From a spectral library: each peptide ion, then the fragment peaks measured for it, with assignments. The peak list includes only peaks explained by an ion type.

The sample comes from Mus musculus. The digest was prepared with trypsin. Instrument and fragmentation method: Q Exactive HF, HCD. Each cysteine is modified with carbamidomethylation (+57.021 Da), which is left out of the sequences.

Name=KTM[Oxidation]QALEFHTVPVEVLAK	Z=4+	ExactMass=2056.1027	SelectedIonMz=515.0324
 m/z (Th)   rel_int annotation
-----------------------------
 147.1127       598      y(1)
 200.1399       138  y(2)-H2O
 201.1230       203  y(2)-NH3
 218.1498       849      y(2)
 288.6451       123    b(5)++
 324.1918       152 internal EVL-H2O
 326.1709       161 internal PVE
 331.2339       691      y(3)
 342.1999       132 internal EVL
 378.2381       234    y(7)++
 425.2395        86 internal VPVE
 430.3016       498      y(4)
 505.2449       221      b(4)
 546.8255       106   y(10)++
 551.7724       392    b(9)++
 559.3453       968      y(5)
 576.2801       290      b(5)
 593.2902       999 b(10)-H2O++
 602.2939       957   b(10)++
 642.8246       925 b(11)-H2O++
 651.8297       561   b(11)++
 658.4165       159      y(6)
 700.3572       135   b(12)++
 749.8873       105   b(13)++
 755.4698       325      y(7)
 818.4062       114      b(7)
 955.5966        88      y(9)
 965.4797       215      b(8)
Reliability: high

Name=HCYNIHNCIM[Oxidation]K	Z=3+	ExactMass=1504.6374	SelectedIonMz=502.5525
 m/z (Th)   rel_int annotation
-----------------------------
 147.1129       999      y(1)
 230.1500       155 y(2)-CH4SO
 270.1017        48      a(2)
 294.1481       159      y(2)
 298.0972       365      b(2)
 377.6889       129 y(6)-CH4SO++
 388.1668        81 internal NCI
 409.6832       107    y(6)++
 413.1802       155    b(6)++
 438.1474       106 internal CYN
 461.1607        75      b(3)
 470.1971       268    b(7)++
 481.2199       436 parent-CH4SO+++
 525.2244        55 internal IHNC
 550.2138       528    b(8)++
 567.2601        44      y(4)
 575.2026       382      b(4)
 604.7854        50    y(9)++
 606.7535       113    b(9)++
 617.3082       258 y(5)-CH4SO
 652.8005       111 y(10)-CH4SO++
 660.2941       145      a(5)
 681.2994       177      y(5)
 684.7996        75   y(10)++
 688.2873       399      b(5)
 754.3671       133 y(6)-CH4SO
 818.3617       122      y(6)
 825.3461        49      b(6)
Reliability: high

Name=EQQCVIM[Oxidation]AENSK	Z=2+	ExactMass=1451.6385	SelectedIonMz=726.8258
 m/z (Th)   rel_int annotation
-----------------------------
 147.1127       138      y(1)
 216.1340        44  y(2)-H2O
 219.0804        47 internal M[Oxidation]A
 230.1137        44      a(2)
 232.1121       100 internal CV-CO
 234.1449       228      y(2)
 240.0979       832  b(2)-H2O
 257.1240       152 internal QQ
 258.1082       363      b(2)
 260.1067        72 internal CV
 289.0953       101 internal QC
 331.1589        70  y(3)-NH3
 348.1249        34 internal M[Oxidation]AE
 348.1874       363      y(3)
 368.1562       690  b(3)-H2O
 373.1923        35 internal CVI
 386.1674       106      b(3)
 388.1653        63 internal QCV
 404.6971        39    y(7)++
 459.2203        79  y(4)-H2O
 461.2057        42 internal IM[Oxidation]AE
 477.2306       223      y(4)
 528.1862       294  b(4)-H2O
 530.2570        30  y(5)-H2O
 546.1943        61      b(4)
 548.2673       631      y(5)
 589.2708       284 y(10)-H2O++
 627.2548       101  b(5)-H2O
 631.3058       335 y(6)-CH4SO
 645.2720        60      b(5)
 653.2994        76 y(11)-H2O++
 677.2960        86  y(6)-H2O
 678.2800        49  y(6)-NH3
 695.3029       873      y(6)
 744.3885       560 y(7)-CH4SO
 790.3730        54  y(7)-H2O
 791.3616        45  y(7)-NH3
 808.3870       999      y(7)
 843.4568       260 y(8)-CH4SO
 907.4550       472      y(8)
1003.4881       363 y(9)-CH4SO
1050.4674        73  y(9)-NH3
1067.4863       591      y(9)
1131.5450       175 y(10)-CH4SO
1177.5323        39 y(10)-H2O
1178.5211       217 y(10)-NH3
1195.5447       266     y(10)
Reliability: high